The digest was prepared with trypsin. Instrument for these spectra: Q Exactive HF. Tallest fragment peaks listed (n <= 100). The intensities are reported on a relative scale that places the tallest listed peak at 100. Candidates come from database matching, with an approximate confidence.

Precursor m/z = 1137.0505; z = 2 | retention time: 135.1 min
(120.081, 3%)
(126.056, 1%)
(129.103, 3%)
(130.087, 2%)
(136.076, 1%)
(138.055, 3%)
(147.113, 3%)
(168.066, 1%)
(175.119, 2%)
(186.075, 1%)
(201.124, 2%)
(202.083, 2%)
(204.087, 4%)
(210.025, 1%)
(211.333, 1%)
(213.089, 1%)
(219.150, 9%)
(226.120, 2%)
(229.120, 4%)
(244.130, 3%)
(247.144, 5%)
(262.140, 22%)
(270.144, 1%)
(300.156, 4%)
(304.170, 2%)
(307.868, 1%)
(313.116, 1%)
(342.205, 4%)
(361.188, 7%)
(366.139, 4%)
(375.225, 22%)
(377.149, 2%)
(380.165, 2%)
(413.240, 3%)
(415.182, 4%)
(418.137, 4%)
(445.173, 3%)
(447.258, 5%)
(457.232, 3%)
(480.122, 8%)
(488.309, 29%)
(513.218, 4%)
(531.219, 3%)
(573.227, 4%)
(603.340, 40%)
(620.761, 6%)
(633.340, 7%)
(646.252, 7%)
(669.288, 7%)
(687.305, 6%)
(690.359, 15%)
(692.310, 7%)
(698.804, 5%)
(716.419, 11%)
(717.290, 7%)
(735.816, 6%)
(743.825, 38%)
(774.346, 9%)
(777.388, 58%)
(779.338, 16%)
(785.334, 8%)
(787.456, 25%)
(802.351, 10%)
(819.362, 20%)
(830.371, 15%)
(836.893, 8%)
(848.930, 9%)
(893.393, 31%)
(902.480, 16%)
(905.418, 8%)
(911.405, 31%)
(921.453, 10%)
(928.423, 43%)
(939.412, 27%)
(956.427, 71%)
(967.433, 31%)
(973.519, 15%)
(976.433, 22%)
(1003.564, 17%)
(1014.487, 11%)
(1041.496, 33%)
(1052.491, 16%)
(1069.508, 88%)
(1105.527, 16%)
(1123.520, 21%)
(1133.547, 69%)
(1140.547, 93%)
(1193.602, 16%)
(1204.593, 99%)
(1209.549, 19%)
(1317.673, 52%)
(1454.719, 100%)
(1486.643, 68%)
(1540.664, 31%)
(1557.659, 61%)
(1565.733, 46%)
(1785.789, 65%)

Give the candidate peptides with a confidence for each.
FVNSENQHLAC(+57.02)ADAIDLIDK - 99%

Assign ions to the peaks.
147.113 is y1, 262.140 is y2, 375.225 is y3, 488.309 is y4, 603.340 is y5, 716.419 is y6, 787.456 is y7, 902.480 is y8, 973.519 is y9, 1133.547 is y10, 1204.593 is y11, 1317.673 is y12, 1454.719 is y13, 848.930 is y15++, 247.144 is b2, 361.188 is b3, 819.362 is b7, 956.427 is b8, 1069.508 is b9, 1140.547 is b10, 1486.643 is b13, 743.825 is b13++, 1557.659 is b14, 779.338 is b14++, 1785.789 is b16, 893.393 is b16++, 129.103 is y1-H2O, 130.087 is y1-NH3, 244.130 is y2-H2O, 1052.491 is b9-NH3, 1123.520 is b10-NH3, 1540.664 is b14-NH3, 219.150 is a2, 928.423 is a8, 201.124 is internal ID-CO, 202.083 is internal NS, 229.120 is internal ID, 300.156 is internal DAI, 342.205 is internal IDL, 413.240 is internal AIDL, 415.182 is internal DAID, 418.137 is internal AC(+57.02)AD, 457.232 is internal DLID, 120.081 is imm F

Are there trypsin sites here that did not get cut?
None present.

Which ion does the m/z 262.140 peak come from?
m/z 262.140 = y2; the last 2 residues (DK), charge 1+.

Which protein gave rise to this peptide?
non-specific serine/threonine protein kinase (BN1205_049920, B9QP11, Toxoplasma gondii), residues 478 to 497.

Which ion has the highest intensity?
m/z 1454.719 corresponds to y13, i.e. the last 13 residues (HLACADAIDLIDK), charge 1+.